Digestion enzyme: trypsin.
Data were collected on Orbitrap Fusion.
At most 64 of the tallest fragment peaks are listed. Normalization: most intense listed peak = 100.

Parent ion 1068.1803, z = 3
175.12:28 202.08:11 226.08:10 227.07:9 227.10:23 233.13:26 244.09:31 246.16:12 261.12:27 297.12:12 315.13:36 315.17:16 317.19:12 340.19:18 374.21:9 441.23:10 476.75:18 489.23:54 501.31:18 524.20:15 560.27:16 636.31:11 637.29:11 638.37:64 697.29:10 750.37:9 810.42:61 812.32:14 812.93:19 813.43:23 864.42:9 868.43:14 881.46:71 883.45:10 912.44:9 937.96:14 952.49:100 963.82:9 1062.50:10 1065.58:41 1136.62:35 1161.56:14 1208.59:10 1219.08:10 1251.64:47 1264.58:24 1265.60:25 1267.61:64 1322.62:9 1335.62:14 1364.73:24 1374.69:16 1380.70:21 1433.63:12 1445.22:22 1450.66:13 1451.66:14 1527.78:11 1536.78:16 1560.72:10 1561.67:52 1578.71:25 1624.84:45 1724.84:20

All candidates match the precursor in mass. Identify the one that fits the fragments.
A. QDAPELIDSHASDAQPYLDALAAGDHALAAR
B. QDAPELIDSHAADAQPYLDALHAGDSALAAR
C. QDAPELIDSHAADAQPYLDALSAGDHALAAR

A fits best.

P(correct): 99%
Annotated peaks: 175.12 is y1 | 226.08 is b2-H2O | 227.07 is b2-NH3 | 227.10 is int. PE | 233.13 is int. PY-CO | 244.09 is b2 | 246.16 is y2 | 261.12 is int. PY | 297.12 is b3-H2O | 315.13 is b3 | 317.19 is y3 | 340.19 is int. PEL | 374.21 is int. PYL | 441.23 is y9^2+ | 476.75 is y10^2+ | 489.23 is int. PYLD | 501.31 is y5 | 524.20 is b5-NH3 | 560.27 is int. PYLDA | 638.37 is y6 | 750.37 is b7-NH3 | 810.42 is y8 | 812.93 is y16^2+ | 813.43 is y16^2+ iso1 | 864.42 is b8-H2O | 881.46 is y9 | 952.49 is y10 | 1062.50 is p-NH3^3+ | 1065.58 is y11 | 1136.62 is y12 | 1161.56 is b22^2+ | 1251.64 is y13 | 1264.58 is b12 | 1364.73 is y14 | 1433.63 is b14-NH3 | 1450.66 is b14 | 1451.66 is b14 iso1 | 1527.78 is y15 | 1561.67 is b15-NH3 | 1578.71 is b15 | 1624.84 is y16